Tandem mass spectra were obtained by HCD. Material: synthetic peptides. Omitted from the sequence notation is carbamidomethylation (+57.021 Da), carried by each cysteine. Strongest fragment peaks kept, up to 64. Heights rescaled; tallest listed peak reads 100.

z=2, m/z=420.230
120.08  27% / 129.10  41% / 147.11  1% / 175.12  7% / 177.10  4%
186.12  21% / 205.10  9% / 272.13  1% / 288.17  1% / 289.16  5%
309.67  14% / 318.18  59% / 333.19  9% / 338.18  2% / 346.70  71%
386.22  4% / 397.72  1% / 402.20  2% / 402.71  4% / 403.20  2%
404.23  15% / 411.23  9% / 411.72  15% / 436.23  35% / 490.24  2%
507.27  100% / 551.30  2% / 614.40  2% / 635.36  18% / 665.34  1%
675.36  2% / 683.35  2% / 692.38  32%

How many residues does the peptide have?
Residue count: 7.

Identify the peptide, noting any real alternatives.
FGKAFNR, very strong

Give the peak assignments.
mz,ion
120.08,imm. F
175.12,y1
177.10,a2
186.12,internal-GK
205.10,b2
272.13,y2-NH3
289.16,y2
309.67,y5-NH3^2
318.18,y5^2
333.19,b3
338.18,y6-NH3^2
346.70,y6^2
386.22,b4-H2O
404.23,b4
411.23,prec-H2O^2
411.72,prec-NH3^2
436.23,y3
490.24,y4-NH3
507.27,y4
551.30,b5
635.36,y5
665.34,b6
675.36,y6-NH3
692.38,y6